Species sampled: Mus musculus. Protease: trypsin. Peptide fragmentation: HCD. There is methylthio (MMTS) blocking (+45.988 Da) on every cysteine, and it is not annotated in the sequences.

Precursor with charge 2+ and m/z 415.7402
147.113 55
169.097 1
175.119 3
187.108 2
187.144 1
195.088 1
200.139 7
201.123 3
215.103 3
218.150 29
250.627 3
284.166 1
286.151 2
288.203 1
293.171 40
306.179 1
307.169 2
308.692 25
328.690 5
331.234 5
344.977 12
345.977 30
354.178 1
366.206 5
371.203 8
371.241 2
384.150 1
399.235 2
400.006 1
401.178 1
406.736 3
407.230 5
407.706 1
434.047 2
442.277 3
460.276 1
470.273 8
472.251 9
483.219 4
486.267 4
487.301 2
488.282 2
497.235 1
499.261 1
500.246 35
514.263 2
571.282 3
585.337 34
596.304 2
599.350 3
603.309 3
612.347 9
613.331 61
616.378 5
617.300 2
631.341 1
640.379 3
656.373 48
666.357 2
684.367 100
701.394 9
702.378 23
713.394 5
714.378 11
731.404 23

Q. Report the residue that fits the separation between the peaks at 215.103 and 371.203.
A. The residue matching the gap of 156.100 is arginine (R), residue mass 156.101.

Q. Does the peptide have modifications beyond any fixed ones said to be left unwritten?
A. Modifications to report: none.

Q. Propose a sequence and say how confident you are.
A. {"VDREIAK": "99%"}

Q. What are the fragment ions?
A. y1+ = 147.113; a2+ = 187.108; y2-H2O+ = 200.139; y2-NH3+ = 201.123; b2+ = 215.103; y2+ = 218.150; b4++ = 250.627; RE internal = 286.151; b5++ = 307.169; y5++ = 308.692; y3+ = 331.234; b3-NH3+ = 354.178; y6++ = 366.206; b3+ = 371.203; REI internal = 399.235; DRE internal = 401.178; parent-H2O++ = 406.736; parent-NH3++ = 407.230; y4+ = 460.276; REIA internal = 470.273; a4+ = 472.251; b4-NH3+ = 483.219; b4+ = 500.246; DREI internal = 514.263; a5+ = 585.337; b5-NH3+ = 596.304; y5-NH3+ = 599.350; b5+ = 613.331; y5+ = 616.378; a6+ = 656.373; b6-H2O+ = 666.357; b6+ = 684.367; y6-H2O+ = 713.394; y6-NH3+ = 714.378; y6+ = 731.404

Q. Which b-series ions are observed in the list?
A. b2, b3, b4, b5 and b6.

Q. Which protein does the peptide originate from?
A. Nuclear receptor corepressor 1 (Ncor1, Q60974), residues 188 to 194.

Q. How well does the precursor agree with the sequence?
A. From the calculated m/z, 415.7402, an error of +0.1 ppm follows.